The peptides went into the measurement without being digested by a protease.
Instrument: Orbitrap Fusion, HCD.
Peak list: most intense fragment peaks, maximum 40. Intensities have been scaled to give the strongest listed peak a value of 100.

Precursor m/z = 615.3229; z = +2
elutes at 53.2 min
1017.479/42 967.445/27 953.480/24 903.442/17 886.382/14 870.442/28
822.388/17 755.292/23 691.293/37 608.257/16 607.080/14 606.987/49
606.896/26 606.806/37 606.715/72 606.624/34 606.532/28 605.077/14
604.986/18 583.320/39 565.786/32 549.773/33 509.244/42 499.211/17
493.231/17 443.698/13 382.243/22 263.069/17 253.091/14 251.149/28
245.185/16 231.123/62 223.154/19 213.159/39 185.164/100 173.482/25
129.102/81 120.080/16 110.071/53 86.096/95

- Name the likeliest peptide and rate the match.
  VLM(ox)DNMKHLL [probable] or VLMDNM(ox)KHLL [unlikely]

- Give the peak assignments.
  * 245.185 = y(2)
* 382.243 = y(3)
* 870.442 = y(7)
* 1017.479 = y(8)
* 509.244 = y(8)++
* 565.786 = y(9)++
* 213.159 = b(2)
* 493.231 = b(8)++
* 549.773 = b(9)++
* 953.480 = y(8)-CH4SO
* 967.445 = b(8)-H2O
* 185.164 = a(2)
* 583.320 = prec-CH4SO++
* 606.806 = prec-NH3++
* 223.154 = int. HL-CO
* 251.149 = int. HL
* 263.069 = int. M(ox)D
* 86.096 = imm L/I
* 110.071 = imm H

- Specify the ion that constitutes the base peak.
  The signal at m/z 185.164 corresponds to a(2), namely the first 2 residues (VL), charge 1+, minus CO.